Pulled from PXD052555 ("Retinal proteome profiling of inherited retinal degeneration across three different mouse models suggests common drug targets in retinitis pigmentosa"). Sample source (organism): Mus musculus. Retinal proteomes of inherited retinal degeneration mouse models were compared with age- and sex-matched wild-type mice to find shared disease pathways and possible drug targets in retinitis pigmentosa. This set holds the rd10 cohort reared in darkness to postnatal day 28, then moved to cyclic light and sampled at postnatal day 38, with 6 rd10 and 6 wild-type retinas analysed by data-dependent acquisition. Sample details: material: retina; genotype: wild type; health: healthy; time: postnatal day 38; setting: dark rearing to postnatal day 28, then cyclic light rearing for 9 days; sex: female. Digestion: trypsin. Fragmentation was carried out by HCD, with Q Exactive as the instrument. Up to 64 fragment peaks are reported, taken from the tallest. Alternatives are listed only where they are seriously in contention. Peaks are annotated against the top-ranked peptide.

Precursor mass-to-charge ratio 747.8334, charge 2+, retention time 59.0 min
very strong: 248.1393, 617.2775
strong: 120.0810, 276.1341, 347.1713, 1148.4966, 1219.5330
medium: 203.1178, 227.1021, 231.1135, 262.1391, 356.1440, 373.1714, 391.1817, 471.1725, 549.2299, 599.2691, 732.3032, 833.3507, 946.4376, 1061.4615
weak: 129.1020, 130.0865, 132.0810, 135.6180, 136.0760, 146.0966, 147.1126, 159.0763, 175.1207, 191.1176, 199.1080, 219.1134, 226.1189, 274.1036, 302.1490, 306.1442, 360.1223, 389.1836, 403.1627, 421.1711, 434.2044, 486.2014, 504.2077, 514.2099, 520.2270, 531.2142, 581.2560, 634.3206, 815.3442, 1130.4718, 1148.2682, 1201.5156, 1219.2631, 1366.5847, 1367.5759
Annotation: 147.11 -> y(1) +K, 262.14 -> y(2) +D, 391.18 -> y(3) +E, 520.23 -> y(4) +E, 617.28 -> y(5) +P, 732.30 -> y(6) +D, 833.35 -> y(7) +T, 946.44 -> y(8) +I, 1061.46 -> y(9) +D, 1148.50 -> y(10) +S, 1219.53 -> y(11) +A, 276.13 -> b(2) +(+57.02)-AF, 347.17 -> b(3) +A, 434.20 -> b(4) +S, 549.23 -> b(5) +D, 129.10 -> y(1)-H2O, 130.09 -> y(1)-NH3, 373.17 -> y(3)-H2O, 599.27 -> y(5)-H2O, 815.34 -> y(7)-H2O, 1201.52 -> y(11)-H2O, 531.21 -> b(5)-H2O, 248.14 -> a(2), 159.08 -> int. AS, 191.12 -> int. FA-CO, 199.11 -> int. PE-CO, 219.11 -> int. FA, 227.10 -> int. PE, 274.10 -> int. ASD, 306.14 -> int. FAS, 356.14 -> int. PEE, 421.17 -> int. FASD, 471.17 -> int. DPEE, 120.08 -> imm(F)
Putative peptide: (+57.02)-AFASDITDPEEDK
How sure: 70%
Competing matches: nothing close
Precursor neutral mass: 1493.652 Da